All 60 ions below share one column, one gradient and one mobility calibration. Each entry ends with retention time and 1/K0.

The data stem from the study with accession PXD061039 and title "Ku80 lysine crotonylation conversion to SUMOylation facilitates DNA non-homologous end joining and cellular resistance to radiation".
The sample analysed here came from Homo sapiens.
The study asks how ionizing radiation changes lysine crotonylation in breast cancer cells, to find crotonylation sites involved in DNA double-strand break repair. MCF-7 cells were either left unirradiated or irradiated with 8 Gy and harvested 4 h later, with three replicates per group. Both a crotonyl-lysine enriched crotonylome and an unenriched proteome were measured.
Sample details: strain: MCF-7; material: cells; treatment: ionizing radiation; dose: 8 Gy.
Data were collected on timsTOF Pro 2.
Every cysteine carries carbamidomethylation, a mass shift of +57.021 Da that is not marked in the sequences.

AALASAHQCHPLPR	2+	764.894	6.2	1.062
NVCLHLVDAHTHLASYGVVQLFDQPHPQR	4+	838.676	54.7	1.069
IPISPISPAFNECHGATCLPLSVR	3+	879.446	62.2	0.984
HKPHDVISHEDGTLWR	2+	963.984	10.0	1.147
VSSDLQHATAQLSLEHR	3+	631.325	23.9	0.917
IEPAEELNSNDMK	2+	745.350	22.6	1.012
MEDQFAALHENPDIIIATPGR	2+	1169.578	55.5	1.270
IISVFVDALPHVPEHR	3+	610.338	53.1	0.905
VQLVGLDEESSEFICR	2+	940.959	57.0	1.135
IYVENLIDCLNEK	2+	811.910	63.1	1.101
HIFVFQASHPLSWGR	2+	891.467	43.8	1.161
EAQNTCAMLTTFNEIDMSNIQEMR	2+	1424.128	74.8	1.335
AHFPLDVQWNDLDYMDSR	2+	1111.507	68.1	1.238
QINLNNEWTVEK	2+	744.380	43.3	1.023
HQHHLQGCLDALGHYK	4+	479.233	9.9	0.813
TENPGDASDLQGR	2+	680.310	8.0	0.951
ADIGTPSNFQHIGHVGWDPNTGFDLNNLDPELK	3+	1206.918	71.7	1.108
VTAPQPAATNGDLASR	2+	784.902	15.7	1.036
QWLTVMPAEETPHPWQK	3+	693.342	51.6	1.000
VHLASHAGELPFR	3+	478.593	19.9	0.839
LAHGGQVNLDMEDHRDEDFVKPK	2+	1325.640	20.5	1.304
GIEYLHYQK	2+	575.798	14.4	0.927
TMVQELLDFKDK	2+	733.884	52.5	1.070
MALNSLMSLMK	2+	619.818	69.6	0.944
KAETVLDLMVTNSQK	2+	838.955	41.8	1.109
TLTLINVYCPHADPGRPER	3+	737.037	35.7	0.938
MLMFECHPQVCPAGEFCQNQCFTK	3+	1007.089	51.5	1.045
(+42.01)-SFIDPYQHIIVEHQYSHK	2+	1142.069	47.0	1.273
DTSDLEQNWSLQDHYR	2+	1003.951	36.5	1.165
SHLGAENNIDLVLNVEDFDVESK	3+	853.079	72.0	0.974
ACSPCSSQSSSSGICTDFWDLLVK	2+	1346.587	80.6	1.350
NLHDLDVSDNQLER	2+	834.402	24.7	1.067
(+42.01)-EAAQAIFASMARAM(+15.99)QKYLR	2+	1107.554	58.9	1.248
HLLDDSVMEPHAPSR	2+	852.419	23.5	1.108
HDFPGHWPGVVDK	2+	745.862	25.2	1.033
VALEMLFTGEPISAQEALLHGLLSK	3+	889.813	85.1	1.000
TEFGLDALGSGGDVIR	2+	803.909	58.1	1.065
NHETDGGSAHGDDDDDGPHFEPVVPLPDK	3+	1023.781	36.0	1.011
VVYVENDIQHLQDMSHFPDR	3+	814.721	50.7	1.033
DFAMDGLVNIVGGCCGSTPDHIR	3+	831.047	67.4	1.037
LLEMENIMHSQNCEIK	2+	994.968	41.4	1.205
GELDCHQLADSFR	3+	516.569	27.2	0.794
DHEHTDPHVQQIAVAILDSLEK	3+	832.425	73.7	0.975
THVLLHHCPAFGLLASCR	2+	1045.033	28.3	1.261
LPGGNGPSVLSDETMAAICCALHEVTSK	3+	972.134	84.5	1.159
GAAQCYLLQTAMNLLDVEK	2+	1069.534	85.7	1.227
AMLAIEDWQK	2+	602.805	43.9	0.923
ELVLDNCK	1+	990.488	13.0	1.079
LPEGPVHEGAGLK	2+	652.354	14.0	0.944
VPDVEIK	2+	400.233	15.8	0.765
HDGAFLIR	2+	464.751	15.1	0.830
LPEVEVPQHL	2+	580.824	44.4	0.888
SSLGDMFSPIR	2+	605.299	51.0	0.914
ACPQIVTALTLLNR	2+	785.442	68.1	1.062
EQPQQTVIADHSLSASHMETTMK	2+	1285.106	26.1	1.331
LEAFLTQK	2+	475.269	23.8	0.837
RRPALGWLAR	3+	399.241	15.9	0.775
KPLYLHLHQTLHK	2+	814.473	7.3	1.096
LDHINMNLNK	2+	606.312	16.7	0.932
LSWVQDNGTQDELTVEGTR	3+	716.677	52.3	0.932